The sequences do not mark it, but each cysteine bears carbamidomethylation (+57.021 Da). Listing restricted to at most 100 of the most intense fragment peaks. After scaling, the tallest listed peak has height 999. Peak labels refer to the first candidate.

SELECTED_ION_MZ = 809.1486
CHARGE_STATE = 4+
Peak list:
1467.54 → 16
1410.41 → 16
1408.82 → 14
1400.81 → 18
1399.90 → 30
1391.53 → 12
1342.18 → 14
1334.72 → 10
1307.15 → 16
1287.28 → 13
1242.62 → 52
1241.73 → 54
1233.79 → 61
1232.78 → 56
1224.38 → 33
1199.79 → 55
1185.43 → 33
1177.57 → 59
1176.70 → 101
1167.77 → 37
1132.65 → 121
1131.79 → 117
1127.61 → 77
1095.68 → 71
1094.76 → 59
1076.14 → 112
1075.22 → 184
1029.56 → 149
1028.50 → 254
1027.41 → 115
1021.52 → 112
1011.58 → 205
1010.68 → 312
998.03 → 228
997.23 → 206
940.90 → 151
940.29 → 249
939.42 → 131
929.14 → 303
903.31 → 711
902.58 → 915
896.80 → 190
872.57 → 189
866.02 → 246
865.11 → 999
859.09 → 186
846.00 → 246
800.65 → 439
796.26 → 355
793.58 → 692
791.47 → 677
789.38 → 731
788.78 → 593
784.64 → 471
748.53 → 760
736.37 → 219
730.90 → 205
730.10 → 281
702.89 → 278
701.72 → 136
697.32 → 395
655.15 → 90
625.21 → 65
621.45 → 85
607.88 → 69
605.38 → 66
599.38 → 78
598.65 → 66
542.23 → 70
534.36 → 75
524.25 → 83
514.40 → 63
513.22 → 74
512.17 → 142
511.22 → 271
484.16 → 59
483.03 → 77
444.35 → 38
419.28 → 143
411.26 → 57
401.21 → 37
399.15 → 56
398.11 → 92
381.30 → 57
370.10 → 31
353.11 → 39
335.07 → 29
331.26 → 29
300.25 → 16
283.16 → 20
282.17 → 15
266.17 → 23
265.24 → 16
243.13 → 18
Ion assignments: 283.16 [y2], 419.28 [y3], 534.36 [y4], 605.38 [y5], 1028.50 [y8], 1127.61 [y9], 621.45 [y10^2+], 929.14 [y15^2+], 1010.68 [y16^2+], 1075.22 [y17^2+], 1131.79 [y18^2+], 1199.79 [y19^2+], 846.00 [y20^3+], 865.11 [y21^3+], 902.58 [y22^3+], 940.29 [y23^3+], 607.88 [b11^2+], 736.37 [b19^3+], 939.42 [b24^3+], 1027.41 [b26^3+], 266.17 [y2-NH3], 401.21 [y3-H2O], 398.11 [b4-H2O], 511.22 [b5-H2O], 625.21 [b6-NH3], 1232.78 [b21-H2O^2+], 997.23 [b17^2+ or y25^3+], 1029.56 [y8 iso1]
What it could be:
- EDGNILGHK(+8)LEYNYNSHNVYIM(ox)ADK(+8)QK(+8) (very strong)
Chemical formula: C122[13C]18H213N33[15N]6O46S | Monoisotopic mass: 3232.5674 Da | Species: Aequorea victoria | Precursor neutral mass: 3232.565 Da

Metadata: Species: Homo sapiens. The study searches for cellular proteins that bind the interferon-induced antiviral protein MX2 in human 293T cells. Tagged MX2, MX1, the MX2 R11-13A mutant, GFP or GFP fused to the MX2 amino-terminal domain, or empty vector were over-expressed in cells labelled by 3-plex SILAC, affinity purified, pooled and compared by binding protein ratios. Conditions of this sample: strain: 293T; material: cell lysate; extract: streptavidin affinity purification. The enzyme used for digestion was trypsin. Instrument = LTQ Orbitrap Velos. Low-resolution MS/MS; allow 0.5 m/z on fragment masses.